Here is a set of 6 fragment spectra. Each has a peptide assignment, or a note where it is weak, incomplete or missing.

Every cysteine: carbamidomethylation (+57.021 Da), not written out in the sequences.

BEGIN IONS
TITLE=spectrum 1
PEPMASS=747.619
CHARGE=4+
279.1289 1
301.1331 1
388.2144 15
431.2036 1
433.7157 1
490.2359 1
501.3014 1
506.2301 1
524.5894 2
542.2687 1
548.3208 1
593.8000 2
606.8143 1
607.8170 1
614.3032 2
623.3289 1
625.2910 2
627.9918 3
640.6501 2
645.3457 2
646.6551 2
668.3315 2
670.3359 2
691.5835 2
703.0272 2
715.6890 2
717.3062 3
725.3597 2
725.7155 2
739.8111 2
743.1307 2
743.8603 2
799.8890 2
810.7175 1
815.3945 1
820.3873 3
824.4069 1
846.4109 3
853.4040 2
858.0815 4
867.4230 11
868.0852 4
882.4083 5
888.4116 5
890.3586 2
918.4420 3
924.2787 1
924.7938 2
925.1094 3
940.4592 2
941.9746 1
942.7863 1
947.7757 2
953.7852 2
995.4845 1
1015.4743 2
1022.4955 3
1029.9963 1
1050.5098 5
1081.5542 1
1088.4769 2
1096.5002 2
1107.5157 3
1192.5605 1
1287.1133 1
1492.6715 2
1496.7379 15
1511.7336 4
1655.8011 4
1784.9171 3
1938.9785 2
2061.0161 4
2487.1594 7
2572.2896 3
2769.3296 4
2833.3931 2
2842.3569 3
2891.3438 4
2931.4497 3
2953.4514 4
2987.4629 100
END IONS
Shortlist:
- GPSGERGAP(ox)GPAGPKGSP(ox)GEAGRP(ox)GEAGLP(ox)GAK (prob. 0.35)
- anything else (prob. 0.65)
Peak labels: [(388.2144, "y4"), (490.2359, "b11^2"), (501.3014, "y5"), (606.8143, "y13^2"), (646.6551, "y21^3"), (670.3359, "y22^3"), (743.1307, "parent-H2O^4"), (799.8890, "y17^2"), (810.7175, "b27^3"), (815.3945, "b19-NH3^2"), (867.4230, "b29^3"), (882.4083, "b10"), (888.4116, "b20^2"), (947.7757, "b32^3"), (1022.4955, "a12"), (1050.5098, "b12"), (1107.5157, "b13"), (1511.7336, "y16"), (1655.8011, "y18"), (2487.1594, "b28"), (2833.3931, "y31"), (2987.4629, "parent")]

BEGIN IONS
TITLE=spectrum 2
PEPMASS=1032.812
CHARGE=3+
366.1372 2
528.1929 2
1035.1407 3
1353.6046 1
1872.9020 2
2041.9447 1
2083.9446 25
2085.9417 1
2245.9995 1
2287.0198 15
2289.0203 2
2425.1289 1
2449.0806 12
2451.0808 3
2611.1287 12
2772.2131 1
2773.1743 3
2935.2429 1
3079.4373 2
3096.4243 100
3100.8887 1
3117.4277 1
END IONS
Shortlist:
- GDKGEQGPP(ox)GPTGPQGPIGQP(ox)GPSGADGEP(ox)GPR (prob. 0.25)
- anything else (prob. 0.75)
Peak labels: [(1353.6046, "y14"), (2041.9447, "b22"), (2425.1289, "y26"), (2451.0808, "b27-H2O"), (3096.4243, "parent")]

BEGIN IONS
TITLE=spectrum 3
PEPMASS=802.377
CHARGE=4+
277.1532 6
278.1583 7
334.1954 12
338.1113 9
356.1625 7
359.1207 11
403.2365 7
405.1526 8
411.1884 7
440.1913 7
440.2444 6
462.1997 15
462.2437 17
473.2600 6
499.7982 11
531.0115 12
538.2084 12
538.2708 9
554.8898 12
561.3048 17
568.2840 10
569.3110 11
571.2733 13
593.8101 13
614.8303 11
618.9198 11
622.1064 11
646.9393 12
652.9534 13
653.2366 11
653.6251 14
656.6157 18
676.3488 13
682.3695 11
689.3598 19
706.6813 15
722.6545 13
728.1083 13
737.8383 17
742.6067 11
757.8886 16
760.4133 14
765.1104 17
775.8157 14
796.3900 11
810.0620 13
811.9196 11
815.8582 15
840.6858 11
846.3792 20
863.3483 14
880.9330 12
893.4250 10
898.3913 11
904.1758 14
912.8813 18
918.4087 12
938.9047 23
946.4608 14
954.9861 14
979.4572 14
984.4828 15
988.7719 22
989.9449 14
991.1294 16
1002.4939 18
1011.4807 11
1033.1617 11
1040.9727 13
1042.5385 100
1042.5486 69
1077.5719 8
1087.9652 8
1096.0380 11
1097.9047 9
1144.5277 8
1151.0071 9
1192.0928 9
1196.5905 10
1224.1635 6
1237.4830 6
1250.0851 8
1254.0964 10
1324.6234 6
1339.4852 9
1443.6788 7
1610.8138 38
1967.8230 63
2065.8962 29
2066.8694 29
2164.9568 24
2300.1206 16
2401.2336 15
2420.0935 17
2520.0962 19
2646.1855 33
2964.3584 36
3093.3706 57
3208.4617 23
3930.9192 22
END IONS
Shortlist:
- IESSSSHVAEGQTLDLNCVVPGQAQVTWR with a calcium ion in place of two protons (+37.947 Da) (unlocalised) (prob. 0.40)
- anything else (prob. 0.60)
Peak labels: [(462.2437, "y3"), (561.3048, "y4"), (689.3598, "y5"), (757.8886, "y13^2"), (760.4133, "y6"), (988.7719, "y27^3"), (1042.5385, "y9"), (1151.0071, "b22-H2O^2"), (1610.8138, "y14-NH3"), (2065.8962, "b19"), (2164.9568, "b20"), (2646.1855, "b25"), (2964.3584, "y27"), (3093.3706, "y28")]

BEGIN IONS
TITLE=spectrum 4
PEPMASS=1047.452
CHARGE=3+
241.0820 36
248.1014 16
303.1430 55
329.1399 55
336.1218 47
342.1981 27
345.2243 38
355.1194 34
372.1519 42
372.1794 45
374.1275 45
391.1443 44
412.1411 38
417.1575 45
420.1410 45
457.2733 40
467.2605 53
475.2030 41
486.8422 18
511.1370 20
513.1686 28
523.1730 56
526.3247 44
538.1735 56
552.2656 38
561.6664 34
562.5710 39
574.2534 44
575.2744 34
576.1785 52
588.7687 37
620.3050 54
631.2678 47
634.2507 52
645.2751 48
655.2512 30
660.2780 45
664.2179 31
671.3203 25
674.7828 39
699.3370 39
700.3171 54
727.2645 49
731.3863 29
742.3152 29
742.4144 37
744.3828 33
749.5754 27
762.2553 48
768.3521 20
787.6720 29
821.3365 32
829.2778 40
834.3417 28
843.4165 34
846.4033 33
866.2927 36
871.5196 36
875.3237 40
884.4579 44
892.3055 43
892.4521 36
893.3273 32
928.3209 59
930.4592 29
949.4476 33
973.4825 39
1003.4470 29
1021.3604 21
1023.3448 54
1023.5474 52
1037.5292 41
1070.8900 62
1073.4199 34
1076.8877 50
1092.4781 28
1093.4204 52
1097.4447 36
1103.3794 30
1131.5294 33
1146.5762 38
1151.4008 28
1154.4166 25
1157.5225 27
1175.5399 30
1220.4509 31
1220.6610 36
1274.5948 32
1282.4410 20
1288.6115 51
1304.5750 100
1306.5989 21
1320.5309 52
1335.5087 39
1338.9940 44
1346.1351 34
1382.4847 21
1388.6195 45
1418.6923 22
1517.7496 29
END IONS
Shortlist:
- AVNSLGEATCTAELIVETMEEGEGEEGGEE (prob. 0.90)
Peak labels: [(391.1443, "y4"), (467.2605, "b5-H2O"), (843.4165, "b9"), (892.3055, "y9"), (1003.4470, "b10"), (1021.3604, "y10"), (1157.5225, "b12-H2O"), (1175.5399, "b12"), (1304.5750, "b13"), (1382.4847, "y13")]

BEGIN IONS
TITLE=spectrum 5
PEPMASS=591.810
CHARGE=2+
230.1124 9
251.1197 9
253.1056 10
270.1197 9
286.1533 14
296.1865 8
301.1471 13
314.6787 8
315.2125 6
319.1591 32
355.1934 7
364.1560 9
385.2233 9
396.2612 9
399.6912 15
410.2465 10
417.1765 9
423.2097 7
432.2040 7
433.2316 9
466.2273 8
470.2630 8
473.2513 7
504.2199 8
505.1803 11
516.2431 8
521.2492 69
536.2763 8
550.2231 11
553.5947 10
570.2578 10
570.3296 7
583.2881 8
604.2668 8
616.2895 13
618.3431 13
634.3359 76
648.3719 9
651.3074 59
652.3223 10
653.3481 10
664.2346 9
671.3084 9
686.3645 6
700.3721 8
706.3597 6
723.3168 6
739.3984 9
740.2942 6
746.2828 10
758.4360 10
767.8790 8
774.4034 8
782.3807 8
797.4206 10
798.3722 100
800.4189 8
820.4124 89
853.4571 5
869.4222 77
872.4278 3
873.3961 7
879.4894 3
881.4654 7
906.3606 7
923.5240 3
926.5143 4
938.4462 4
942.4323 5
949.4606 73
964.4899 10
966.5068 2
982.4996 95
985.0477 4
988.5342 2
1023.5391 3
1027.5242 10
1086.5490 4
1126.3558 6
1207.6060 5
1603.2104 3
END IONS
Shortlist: no reliable match

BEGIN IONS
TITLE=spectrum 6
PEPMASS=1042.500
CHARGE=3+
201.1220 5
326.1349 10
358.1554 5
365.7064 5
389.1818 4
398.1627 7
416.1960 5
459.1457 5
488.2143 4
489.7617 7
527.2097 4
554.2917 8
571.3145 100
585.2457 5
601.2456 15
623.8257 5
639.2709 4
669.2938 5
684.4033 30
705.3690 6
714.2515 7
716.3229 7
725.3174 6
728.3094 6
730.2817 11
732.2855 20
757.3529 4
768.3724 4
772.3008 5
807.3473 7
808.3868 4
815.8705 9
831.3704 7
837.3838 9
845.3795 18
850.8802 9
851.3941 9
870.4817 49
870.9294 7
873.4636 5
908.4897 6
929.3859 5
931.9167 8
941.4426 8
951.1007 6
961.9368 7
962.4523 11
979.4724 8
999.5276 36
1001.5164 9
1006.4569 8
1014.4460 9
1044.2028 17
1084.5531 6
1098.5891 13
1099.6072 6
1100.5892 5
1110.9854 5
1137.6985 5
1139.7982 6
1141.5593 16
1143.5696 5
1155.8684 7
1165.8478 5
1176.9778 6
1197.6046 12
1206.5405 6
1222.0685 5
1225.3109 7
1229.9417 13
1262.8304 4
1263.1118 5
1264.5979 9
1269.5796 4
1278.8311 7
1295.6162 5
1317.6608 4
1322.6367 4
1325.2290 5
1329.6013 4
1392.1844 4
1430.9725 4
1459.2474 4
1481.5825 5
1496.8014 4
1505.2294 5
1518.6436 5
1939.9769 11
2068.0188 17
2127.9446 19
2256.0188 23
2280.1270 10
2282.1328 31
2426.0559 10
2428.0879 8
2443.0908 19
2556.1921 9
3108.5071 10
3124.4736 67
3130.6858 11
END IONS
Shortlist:
- EVDEQMLNVQN(deam)KNSSYFVEWIPNNVK (prob. 0.45)
- EVDEQMLNVQNKN(deam)SSYFVEWIPNNVK (prob. 0.30)
- EVDEQMLNVQ(deam)NKNSSYFVEWIPNNVK (prob. 0.10)
- anything else (prob. 0.15)
Peak labels for the first candidate: [(201.1220, "a2"), (326.1349, "b3-H2O"), (554.2917, "y5-NH3"), (571.3145, "y5"), (601.2456, "b5"), (684.4033, "y6"), (732.2855, "b6"), (807.3473, "b14-NH3^2"), (815.8705, "b14^2"), (845.3795, "b7"), (850.8802, "b15-NH3^2"), (870.4817, "y7"), (931.9167, "b16-H2O^2"), (999.5276, "y8"), (1014.4460, "b17^2"), (1098.5891, "y9"), (1197.6046, "y20^2"), (1263.1118, "y21^2"), (1269.5796, "b21-NH3^2"), (1939.9769, "y16"), (2068.0188, "y17"), (2256.0188, "b19")]

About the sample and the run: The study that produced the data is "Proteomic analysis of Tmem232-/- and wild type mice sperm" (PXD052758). In terms of species, the sample is from Mus musculus. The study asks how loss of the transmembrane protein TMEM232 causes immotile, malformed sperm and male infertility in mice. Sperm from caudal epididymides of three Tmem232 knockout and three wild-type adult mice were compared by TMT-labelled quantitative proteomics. Proteins were cut into peptides with trypsin. The spectra were recorded on timsTOF Pro. Fragment peaks have been charge-reduced to 1+ wherever their charge could be determined.